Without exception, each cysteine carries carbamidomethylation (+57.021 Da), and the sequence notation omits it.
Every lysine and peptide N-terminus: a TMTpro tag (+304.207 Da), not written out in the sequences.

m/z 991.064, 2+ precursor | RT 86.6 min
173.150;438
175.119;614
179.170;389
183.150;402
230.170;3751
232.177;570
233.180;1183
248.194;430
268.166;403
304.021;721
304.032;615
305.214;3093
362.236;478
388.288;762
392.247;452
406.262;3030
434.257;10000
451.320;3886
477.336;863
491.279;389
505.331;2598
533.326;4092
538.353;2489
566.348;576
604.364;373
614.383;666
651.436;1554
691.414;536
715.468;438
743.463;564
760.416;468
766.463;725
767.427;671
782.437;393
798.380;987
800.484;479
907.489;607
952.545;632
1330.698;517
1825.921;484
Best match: EVPLGTQWDISK, confident, 99%
Modified residues: only the fixed ones
Cleavages seen: 9 of 11
Species: Rattus norvegicus
Observed mass: 1980.113 Da
Residues whose order the peaks leave open: P3-L4, T6-Q7
Matched peaks: {"internal PLG": 268.166, "cleaved tag": 305.214, "a1": 406.262, "b1": 434.257, "y1": 451.320, "a2": 505.331, "b2": 533.326, "y2": 538.353, "y3": 651.436, "a4": 715.468, "b4": 743.463, "y4": 766.463, "b5": 800.484, "y5": 952.545, "b9": 1330.698}

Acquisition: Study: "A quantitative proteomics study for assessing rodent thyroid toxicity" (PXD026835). Sample source (organism): Rattus norvegicus. Recorded for this sample: strain: Wistar (RjHan:WI), male; material: liver; fraction: 1. Protease: trypsin. Instrument: Q Exactive HF, HCD.